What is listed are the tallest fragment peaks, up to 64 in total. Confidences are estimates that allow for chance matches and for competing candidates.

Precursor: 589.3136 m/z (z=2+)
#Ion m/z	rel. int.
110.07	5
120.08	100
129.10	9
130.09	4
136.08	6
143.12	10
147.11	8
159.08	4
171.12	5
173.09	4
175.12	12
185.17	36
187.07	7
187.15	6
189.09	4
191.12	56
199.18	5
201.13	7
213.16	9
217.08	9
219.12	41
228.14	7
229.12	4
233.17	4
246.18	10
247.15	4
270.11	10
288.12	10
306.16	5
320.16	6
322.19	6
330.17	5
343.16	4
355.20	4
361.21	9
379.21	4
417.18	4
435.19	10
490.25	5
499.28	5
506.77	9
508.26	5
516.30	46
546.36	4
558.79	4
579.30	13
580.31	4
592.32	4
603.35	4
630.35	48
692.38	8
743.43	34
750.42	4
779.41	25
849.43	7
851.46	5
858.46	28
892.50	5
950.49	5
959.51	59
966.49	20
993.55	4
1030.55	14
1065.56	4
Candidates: {"FATDINPLMR": "confident"}
Elemental formula: C52H84N14O15S; Calculated monoisotopic mass: 1176.5961 Da; Explained intensity: 64%; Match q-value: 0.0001; Source protein: 3'-5' exonuclease DinG (dinG, A0AAW9K8G3); Residues: 45-54; Taxon: Carnobacterium maltaromaticum; Precursor neutral mass: 1176.613 Da; Residues whose order the peaks leave open: P7-L8
Peaks accounted for: 175.12 -> y1 | 306.16 -> y2 | 516.30 -> y4 | 630.35 -> y5 | 743.43 -> y6 | 858.46 -> y7 | 959.51 -> y8 | 1030.55 -> y9 | 219.12 -> b2 | 320.16 -> b3 | 435.19 -> b4 | 499.28 -> y4-NH3 | 506.77 -> y9-H2O++ | 417.18 -> b4-H2O | 191.12 -> a2 | 580.31 -> precursor-H2O++ | 173.09 -> int. AT | 189.09 -> int. TD-CO | 201.13 -> int. DI-CO | 217.08 -> int. TD | 228.14 -> int. IN | 229.12 -> int. DI | 330.17 -> int. TDI | 343.16 -> int. DIN | 120.08 -> imm(F)
Likely also present: GETLSLAEFGR (2+, m/z 590.31): 187.07 -> b2 | 288.12 -> b3 | 379.21 -> y3 | 508.26 -> y4 | 579.30 -> y5 | 692.38 -> y6 | 779.41 -> y7 | 892.50 -> y8 | 993.55 -> y9

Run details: The sample: material: bacterial cells; medium: meat simulation medium; time: exponential growth phase. The digest was prepared with trypsin. MS2 spectra: HCD, acquired on Q Exactive HF-X.